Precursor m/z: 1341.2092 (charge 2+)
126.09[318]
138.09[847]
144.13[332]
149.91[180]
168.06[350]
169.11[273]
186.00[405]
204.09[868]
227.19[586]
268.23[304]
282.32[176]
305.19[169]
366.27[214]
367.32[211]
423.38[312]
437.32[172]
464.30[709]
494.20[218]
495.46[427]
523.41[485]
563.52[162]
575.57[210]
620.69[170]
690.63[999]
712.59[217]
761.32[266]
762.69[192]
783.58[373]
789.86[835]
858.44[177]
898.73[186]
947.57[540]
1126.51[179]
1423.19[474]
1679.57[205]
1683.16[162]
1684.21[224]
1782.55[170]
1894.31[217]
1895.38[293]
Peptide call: VPEPVPAVPLPYPTPEASGPPSVMPR
Confidence: fairly confident
Other possibilities: none close
Modified residues: none | Calculated mass: 2680.3935 Da | Error: +3.9 ppm | Bonds covered: 8 of 25 | Neutral mass: 2680.404 Da | Order taken from the database: V1-P4, V5-A7, P11-Y12, P13-E16, A17-G19, P20-R26
Peak assignments:
  423.38 b4
  690.63 b7
  783.58 y7
  789.86 b8
  898.73 y17(2+)
  1423.19 y14
  1683.16 y16
  1684.21 b16

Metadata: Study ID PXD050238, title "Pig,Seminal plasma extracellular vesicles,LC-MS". This one is from Sus scrofa domesticus. Conditions of this sample: strain: Yorkshire; material: seminal plasma extracellular vesicles; extract: ultracentrifugation-isolated vesicles, urea lysis, FASP trypsin digest. Enzyme: trypsin. Data were collected with HCD fragmentation on Orbitrap Fusion. MS2 resolution: low (0.5 m/z tolerance).